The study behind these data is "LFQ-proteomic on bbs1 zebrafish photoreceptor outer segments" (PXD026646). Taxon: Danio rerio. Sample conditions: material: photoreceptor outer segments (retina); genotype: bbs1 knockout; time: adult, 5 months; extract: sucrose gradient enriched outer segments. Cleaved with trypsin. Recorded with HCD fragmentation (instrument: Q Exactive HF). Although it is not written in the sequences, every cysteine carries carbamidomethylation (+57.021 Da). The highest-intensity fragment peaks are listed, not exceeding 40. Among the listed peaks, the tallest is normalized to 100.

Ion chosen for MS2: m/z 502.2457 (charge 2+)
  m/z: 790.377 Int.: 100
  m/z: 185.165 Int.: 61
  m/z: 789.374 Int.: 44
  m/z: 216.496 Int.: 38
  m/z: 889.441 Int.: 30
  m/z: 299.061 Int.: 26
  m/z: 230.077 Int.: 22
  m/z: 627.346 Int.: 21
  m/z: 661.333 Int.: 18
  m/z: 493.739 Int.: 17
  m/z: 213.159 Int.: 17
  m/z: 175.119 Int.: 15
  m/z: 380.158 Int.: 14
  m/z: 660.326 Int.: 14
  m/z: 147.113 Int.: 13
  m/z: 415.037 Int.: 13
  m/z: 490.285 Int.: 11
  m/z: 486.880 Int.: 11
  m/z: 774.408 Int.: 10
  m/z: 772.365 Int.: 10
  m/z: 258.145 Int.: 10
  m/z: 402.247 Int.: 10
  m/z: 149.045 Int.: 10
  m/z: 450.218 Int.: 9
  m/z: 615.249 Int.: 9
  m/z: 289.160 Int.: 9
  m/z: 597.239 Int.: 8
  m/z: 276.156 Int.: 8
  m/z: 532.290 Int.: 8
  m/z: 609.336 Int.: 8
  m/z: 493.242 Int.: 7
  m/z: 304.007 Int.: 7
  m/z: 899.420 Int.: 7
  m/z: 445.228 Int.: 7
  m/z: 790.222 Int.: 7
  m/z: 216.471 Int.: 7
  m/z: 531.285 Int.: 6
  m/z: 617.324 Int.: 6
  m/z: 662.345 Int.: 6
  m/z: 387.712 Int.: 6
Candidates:
- DNFHTIEK [0.98]
Modifications: none
Calculated monoisotopic mass: 1002.4771 Da
Precursor mass error: -0.2 ppm
Bond coverage: 6 of 7
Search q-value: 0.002
Protein match: Microtubule-associated protein (map4l, E7FBI2)
Neutral mass: 1002.477 Da
Cleavage: one end was not made by the enzyme
Order not shown by the fragments: D1-N2
Peak assignments:
  m/z: 790.377 Int.: 100 ?
  m/z: 185.165 Int.: 61 ?
  m/z: 789.374 Int.: 44 ?
  m/z: 216.496 Int.: 38 ?
  m/z: 889.441 Int.: 30 ?
  m/z: 299.061 Int.: 26 ?
  m/z: 230.077 Int.: 22 b(2)
  m/z: 627.346 Int.: 21 y(5)
  m/z: 661.333 Int.: 18 ?
  m/z: 493.739 Int.: 17 p-17^2
  m/z: 213.159 Int.: 17 ?
  m/z: 175.119 Int.: 15 ?
  m/z: 380.158 Int.: 14 ?
  m/z: 660.326 Int.: 14 ?
  m/z: 147.113 Int.: 13 y(1)
  m/z: 415.037 Int.: 13 ?
  m/z: 490.285 Int.: 11 y(4)
  m/z: 486.880 Int.: 11 ?
  m/z: 774.408 Int.: 10 y(6)
  m/z: 772.365 Int.: 10 ?
  m/z: 258.145 Int.: 10 y(2)-18
  m/z: 402.247 Int.: 10 ?
  m/z: 149.045 Int.: 10 ?
  m/z: 450.218 Int.: 9 ?
  m/z: 615.249 Int.: 9 b(5)
  m/z: 289.160 Int.: 9 ?
  m/z: 597.239 Int.: 8 b(5)-18
  m/z: 276.156 Int.: 8 y(2)
  m/z: 532.290 Int.: 8 ?
  m/z: 609.336 Int.: 8 y(5)-18
  m/z: 493.242 Int.: 7 p-18^2
  m/z: 304.007 Int.: 7 ?
  m/z: 899.420 Int.: 7 ?
  m/z: 445.228 Int.: 7 ?
  m/z: 790.222 Int.: 7 ?
  m/z: 216.471 Int.: 7 ?
  m/z: 531.285 Int.: 6 ?
  m/z: 617.324 Int.: 6 ?
  m/z: 662.345 Int.: 6 ?
  m/z: 387.712 Int.: 6 y(6)^2